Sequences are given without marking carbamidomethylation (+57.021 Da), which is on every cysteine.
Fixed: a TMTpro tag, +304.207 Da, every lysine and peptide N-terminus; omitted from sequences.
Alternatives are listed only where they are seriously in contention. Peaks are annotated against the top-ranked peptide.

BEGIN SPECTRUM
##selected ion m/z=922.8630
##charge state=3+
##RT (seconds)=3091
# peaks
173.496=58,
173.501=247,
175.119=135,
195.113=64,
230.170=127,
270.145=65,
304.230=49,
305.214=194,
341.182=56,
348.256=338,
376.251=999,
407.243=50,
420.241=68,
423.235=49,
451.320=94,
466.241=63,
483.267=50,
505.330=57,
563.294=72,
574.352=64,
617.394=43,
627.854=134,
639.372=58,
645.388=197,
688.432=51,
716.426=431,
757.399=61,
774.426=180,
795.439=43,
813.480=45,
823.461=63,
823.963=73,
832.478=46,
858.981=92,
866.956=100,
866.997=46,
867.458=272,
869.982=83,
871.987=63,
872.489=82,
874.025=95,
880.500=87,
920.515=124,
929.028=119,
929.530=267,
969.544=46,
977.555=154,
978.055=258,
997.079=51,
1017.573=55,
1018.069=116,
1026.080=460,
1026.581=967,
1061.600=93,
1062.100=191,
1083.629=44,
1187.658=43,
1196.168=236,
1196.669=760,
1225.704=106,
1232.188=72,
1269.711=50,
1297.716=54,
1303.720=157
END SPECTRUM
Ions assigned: 376.251 (b1), 1026.581 (y20 2+ iso1), 1026.080 (y20 2+), 716.426 (b5), 348.256 (a1), 978.055 (y19 2+ iso1), 1196.168 (y24 2+), 645.388 (b4), 305.214 (whole tag), 1062.100 (y21 2+ iso1), 774.426 (y7), 977.555 (y19 2+), 175.119 (y1), 920.515 (y18-NH3 2+), 929.028 (y18 2+), 1018.069 (y20-NH3 2+ iso1), 1225.704 (y12), 1061.600 (y21 2+), 880.500 (y17 2+), 872.489 (y17-NH3 2+ iso1), 823.963 (y16-NH3 2+ iso1), 563.294 (y5-NH3), 270.145 (int PTA), 195.113 (int PP), 574.352 (b3), 466.241 (y4-NH3), 823.461 (y16-NH3 2+), 871.987 (y17-NH3 2+), 757.399 (y7-NH3), 341.182 (int PTAA), 1017.573 (y20-NH3 2+), 688.432 (a5), 997.079 (b18 2+), 483.267 (y4), 813.480 (b6), 617.394 (a4), 1187.658 (y24-NH3 2+)
Assignment: APTAAPPPPPPSRPGVVVPPPPPNR [0.90]
Formula: C122[13C]7H205N33[15N]2O32
Calculated mass: 2765.5665 Da
Precursor mass error: +0.2 ppm
Backbone bonds with an ion: 11 of 24
Measured neutral mass: 2765.567 Da

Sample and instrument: The sample was obtained from Rattus norvegicus. Conditions of this sample: material: whole brain. Digest: trypsin. The mass spectrometer used was Orbitrap Fusion, with HCD as the fragmentation method.